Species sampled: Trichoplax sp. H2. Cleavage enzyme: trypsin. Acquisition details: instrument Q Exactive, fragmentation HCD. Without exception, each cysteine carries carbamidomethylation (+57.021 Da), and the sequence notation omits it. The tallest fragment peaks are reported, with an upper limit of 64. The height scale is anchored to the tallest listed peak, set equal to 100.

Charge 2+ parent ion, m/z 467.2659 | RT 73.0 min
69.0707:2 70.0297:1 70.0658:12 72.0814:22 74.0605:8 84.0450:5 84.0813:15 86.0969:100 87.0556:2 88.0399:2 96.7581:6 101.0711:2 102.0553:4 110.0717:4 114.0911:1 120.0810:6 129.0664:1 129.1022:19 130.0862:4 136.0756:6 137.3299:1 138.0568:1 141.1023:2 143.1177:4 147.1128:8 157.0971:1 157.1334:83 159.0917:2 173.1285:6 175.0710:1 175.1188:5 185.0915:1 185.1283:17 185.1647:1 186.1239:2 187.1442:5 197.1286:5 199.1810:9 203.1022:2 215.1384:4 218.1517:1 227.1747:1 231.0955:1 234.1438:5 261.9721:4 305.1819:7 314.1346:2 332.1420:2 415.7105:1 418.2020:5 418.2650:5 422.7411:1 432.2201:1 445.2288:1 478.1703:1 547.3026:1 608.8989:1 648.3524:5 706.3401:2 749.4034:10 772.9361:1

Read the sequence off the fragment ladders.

With m/z 467.2659 and charge 2+, the precursor has a neutral mass of 932.517 Da.

For the y series, read from the C-terminus and start from water plus a proton (19.018):
y1 147.1128: +128.0950 = K
y2 234.1438: +87.0310 = S
y3 305.1819: +71.0381 = A
y4 418.2650: +113.0831 = L/I
y5 547.3026: +129.0376 = E
y6 648.3524: +101.0498 = T
y7 749.4034: +101.0510 = T
Beyond the last y ion, up to the whole peptide (MH+): 184.12 = a gap that could be A + L/I

Sequence with mass gaps: {184.12}TTELASK. Any L could be I.

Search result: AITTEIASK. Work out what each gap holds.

AI accounts for the 184.12 gap (calc. 184.121).
The whole peptide comes to 932.518 Da, against 932.517 measured.

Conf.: 99%
Ions assigned: 86.10 [immonium L/I]; 157.13 [a2]; 129.10 [y1-H2O]; 185.13 [b2]; 84.08 [immonium K-NH3]; 749.40 [y7]; 147.11 [y1]; 74.06 [immonium T]; 305.18 [y3]; 187.14 [internal-IT-CO]; 84.05 [immonium E-H2O]; 197.13 [internal-IT-H2O]; 234.14 [y2]; 418.27 [y4]; 648.35 [y6]; 102.06 [immonium E]; 130.09 [y1-NH3]; 215.14 [internal-IT]; 203.10 [internal-TT]; 314.13 [internal-TTE-H2O]; 332.14 [internal-TTE]; 547.30 [y5]; 445.23 [internal-ITTE]; 185.09 [internal-TT-H2O]; 422.74 [y8-H2O++]; 231.10 [internal-TE]